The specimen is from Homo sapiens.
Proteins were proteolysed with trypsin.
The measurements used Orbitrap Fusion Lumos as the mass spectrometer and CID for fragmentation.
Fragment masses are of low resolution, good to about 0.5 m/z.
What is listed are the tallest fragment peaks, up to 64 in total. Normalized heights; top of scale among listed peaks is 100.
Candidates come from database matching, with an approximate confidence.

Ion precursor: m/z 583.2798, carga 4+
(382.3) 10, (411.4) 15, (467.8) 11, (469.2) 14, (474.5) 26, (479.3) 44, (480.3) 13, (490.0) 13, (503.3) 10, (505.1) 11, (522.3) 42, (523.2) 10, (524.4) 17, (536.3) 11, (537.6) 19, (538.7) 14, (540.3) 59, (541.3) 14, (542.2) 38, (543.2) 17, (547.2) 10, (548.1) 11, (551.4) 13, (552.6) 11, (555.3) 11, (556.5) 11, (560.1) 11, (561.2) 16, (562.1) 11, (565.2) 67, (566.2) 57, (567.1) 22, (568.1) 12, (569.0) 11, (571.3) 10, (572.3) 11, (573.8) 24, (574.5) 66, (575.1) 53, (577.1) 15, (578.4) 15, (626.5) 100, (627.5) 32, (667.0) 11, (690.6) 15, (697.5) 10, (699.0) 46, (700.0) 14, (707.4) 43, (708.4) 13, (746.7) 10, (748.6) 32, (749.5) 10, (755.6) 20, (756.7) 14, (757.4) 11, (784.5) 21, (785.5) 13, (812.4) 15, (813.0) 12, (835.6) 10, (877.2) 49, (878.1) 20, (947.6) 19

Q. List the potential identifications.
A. AKQDM[Oxidation]AC[Carbamidomethyl]LIREYQEVMNSK
Assignment confidence: very strong
Lower-ranked matches: none

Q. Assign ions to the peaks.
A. [(479.3, "y4"), (578.4, "y5 +V"), (707.4, "y6 +E"), (699.0, "y11²⁺"), (755.6, "y12²⁺ +L"), (467.8, "b8²⁺"), (524.4, "b9²⁺ +I"), (667.0, "b11²⁺ +RE"), (748.6, "b12²⁺ +Y"), (812.4, "b13²⁺ +Q"), (542.2, "b13³⁺"), (877.2, "b14²⁺ +E"), (835.6, "y13²⁺ or y7"), (480.3, "y4 iso1"), (708.4, "y6 iso1")]

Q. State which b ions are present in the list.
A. b8, b9, b11, b12, b13 and b14.

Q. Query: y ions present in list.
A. y4, y5, y6, y11 and y12.